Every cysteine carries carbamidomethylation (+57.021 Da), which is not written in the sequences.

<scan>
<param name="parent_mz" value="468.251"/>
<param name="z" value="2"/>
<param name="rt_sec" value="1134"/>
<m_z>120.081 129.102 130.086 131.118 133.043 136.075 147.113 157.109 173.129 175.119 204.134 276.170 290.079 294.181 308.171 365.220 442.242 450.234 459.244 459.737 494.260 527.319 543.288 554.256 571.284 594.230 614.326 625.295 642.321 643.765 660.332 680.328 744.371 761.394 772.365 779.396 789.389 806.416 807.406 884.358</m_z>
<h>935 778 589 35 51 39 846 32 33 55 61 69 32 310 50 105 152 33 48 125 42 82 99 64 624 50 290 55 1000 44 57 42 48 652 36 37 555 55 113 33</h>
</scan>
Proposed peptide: RVGEEAFK (prob. 99%)
PTMs: none; Molecular formula: C41H66N12O13; Calculated monoisotopic mass: 934.4872 Da; Intensity explained: 89%; Cleavages seen: 6 of 7; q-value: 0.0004; From protein: C3/C5 convertase (LOC127363596, A0A8C4EH92); Location: 377-384; Taxon: Dicentrarchus labrax; Termini: one end was not made by the enzyme; Residues the ladder does not order: G3-E4
Assignments: 642.321 b6 | 120.081 imm(F) | 147.113 y1 | 129.102 y1-H2O | 761.394 a7 | 571.284 b5 | 130.086 y1-NH3 | 789.389 b7 | 294.181 y2 | 614.326 a6 | 442.242 b4 | 459.737 parent-NH3²⁺ | 365.220 y3 | 543.288 a5 | 276.170 y2-H2O | 554.256 b5-NH3 | 625.295 b6-NH3 | 459.244 parent-H2O²⁺ | 494.260 y4 | 680.328 y6 | 779.396 y7 | 772.365 b7-NH3

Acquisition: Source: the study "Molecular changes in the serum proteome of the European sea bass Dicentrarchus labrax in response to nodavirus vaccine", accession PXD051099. organism=Dicentrarchus labrax. Experimental condition: material: blood serum. For digestion, trypsin was used. Acquired on Orbitrap Exploris 480.